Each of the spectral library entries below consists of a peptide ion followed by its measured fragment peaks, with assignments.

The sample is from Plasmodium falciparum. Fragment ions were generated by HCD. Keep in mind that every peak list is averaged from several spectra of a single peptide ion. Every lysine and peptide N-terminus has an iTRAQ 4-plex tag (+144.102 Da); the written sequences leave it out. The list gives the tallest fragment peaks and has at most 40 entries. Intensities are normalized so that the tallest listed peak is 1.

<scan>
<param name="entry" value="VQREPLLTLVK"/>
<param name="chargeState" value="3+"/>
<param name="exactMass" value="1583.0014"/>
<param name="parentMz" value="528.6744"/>
<ions>
<ion mz="583.3573" intensity="1.000"/>
<ion mz="390.2831" intensity="0.491" assignment="y2"/>
<ion mz="291.2144" intensity="0.487" assignment="y1"/>
<ion mz="604.4149" intensity="0.444" assignment="y4"/>
<ion mz="490.8037" intensity="0.291" assignment="b7(2+)"/>
<ion mz="696.4417" intensity="0.276"/>
<ion mz="420.2642" intensity="0.273"/>
<ion mz="503.3670" intensity="0.255" assignment="y3"/>
<ion mz="377.7197" intensity="0.236" assignment="b5(2+)"/>
<ion mz="434.2618" intensity="0.222" assignment="b6(2+)"/>
<ion mz="532.3222" intensity="0.216" assignment="b8-H2O(2+)"/>
<ion mz="720.4573" intensity="0.209"/>
<ion mz="640.3559" intensity="0.191" assignment="b4-NH3"/>
<ion mz="541.3271" intensity="0.190" assignment="b8(2+)"/>
<ion mz="204.1343" intensity="0.169"/>
<ion mz="522.6706" intensity="0.160" assignment="precursor-H2O(3+)"/>
<ion mz="670.9214" intensity="0.156" assignment="y10(2+)"/>
<ion mz="145.1085" intensity="0.134" assignment="intact tag"/>
<ion mz="507.8003" intensity="0.132"/>
<ion mz="498.7955" intensity="0.131"/>
<ion mz="357.2619" intensity="0.129"/>
<ion mz="867.5153" intensity="0.125" assignment="b6"/>
<ion mz="717.4990" intensity="0.117" assignment="y5"/>
<ion mz="227.1028" intensity="0.111" assignment="int EP"/>
<ion mz="244.1772" intensity="0.109" assignment="b1"/>
<ion mz="281.1243" intensity="0.108"/>
<ion mz="129.1022" intensity="0.092"/>
<ion mz="555.3624" intensity="0.091"/>
<ion mz="811.4687" intensity="0.089"/>
<ion mz="668.4462" intensity="0.088"/>
<ion mz="597.8681" intensity="0.087" assignment="b9(2+)"/>
<ion mz="340.1867" intensity="0.081" assignment="int EPL"/>
<ion mz="173.0919" intensity="0.080"/>
<ion mz="868.5047" intensity="0.080" assignment="b6+i"/>
<ion mz="128.0706" intensity="0.080"/>
<ion mz="127.0866" intensity="0.075"/>
<ion mz="319.1606" intensity="0.073"/>
<ion mz="264.6723" intensity="0.070" assignment="b3(2+)"/>
<ion mz="588.8638" intensity="0.065" assignment="b9-H2O(2+)"/>
<ion mz="519.3117" intensity="0.064"/>
</ions>
</scan>
P(correct): 99%

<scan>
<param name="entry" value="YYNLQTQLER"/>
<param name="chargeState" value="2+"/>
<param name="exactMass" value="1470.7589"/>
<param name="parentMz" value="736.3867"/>
<ions>
<ion mz="1327.6659" intensity="1.000"/>
<ion mz="1164.6029" intensity="0.849" assignment="y9"/>
<ion mz="145.1084" intensity="0.700" assignment="intact tag"/>
<ion mz="175.1194" intensity="0.625" assignment="y1"/>
<ion mz="1001.5407" intensity="0.532" assignment="y8"/>
<ion mz="308.1737" intensity="0.460" assignment="b1"/>
<ion mz="291.2157" intensity="0.454"/>
<ion mz="585.2801" intensity="0.445" assignment="b3"/>
<ion mz="774.4125" intensity="0.384" assignment="y6"/>
<ion mz="887.4974" intensity="0.313" assignment="y7"/>
<ion mz="136.0760" intensity="0.310" assignment="immonium Y"/>
<ion mz="110.0714" intensity="0.281"/>
<ion mz="388.2686" intensity="0.266"/>
<ion mz="698.3654" intensity="0.253" assignment="b4"/>
<ion mz="646.3529" intensity="0.229" assignment="y5"/>
<ion mz="280.1785" intensity="0.190" assignment="a1"/>
<ion mz="727.8755" intensity="0.165" assignment="precursor-NH3(2+)"/>
<ion mz="129.1024" intensity="0.163"/>
<ion mz="826.4238" intensity="0.135" assignment="b5"/>
<ion mz="214.1558" intensity="0.120" assignment="int LQ-CO"/>
<ion mz="145.1142" intensity="0.103"/>
<ion mz="1175.5715" intensity="0.099"/>
<ion mz="471.2347" intensity="0.097" assignment="b2"/>
<ion mz="242.1506" intensity="0.094" assignment="int LQ"/>
<ion mz="228.1349" intensity="0.088" assignment="int NL"/>
<ion mz="258.1935" intensity="0.086"/>
<ion mz="727.3798" intensity="0.085" assignment="precursor-H2O(2+)"/>
<ion mz="670.3702" intensity="0.084" assignment="a4"/>
<ion mz="545.3060" intensity="0.083" assignment="y4"/>
<ion mz="557.2847" intensity="0.083" assignment="a3"/>
<ion mz="757.3829" intensity="0.079" assignment="y6-NH3"/>
<ion mz="1310.6434" intensity="0.078"/>
<ion mz="287.1360" intensity="0.077" assignment="y2-NH3"/>
<ion mz="230.1142" intensity="0.077" assignment="int QT"/>
<ion mz="200.1400" intensity="0.074" assignment="int NL-CO"/>
<ion mz="1012.5035" intensity="0.072"/>
<ion mz="212.1037" intensity="0.072" assignment="int QT-H2O"/>
<ion mz="417.2436" intensity="0.071" assignment="y3"/>
<ion mz="400.2195" intensity="0.070" assignment="y3-NH3"/>
<ion mz="304.1621" intensity="0.069" assignment="y2"/>
</ions>
</scan>
P(correct): 99%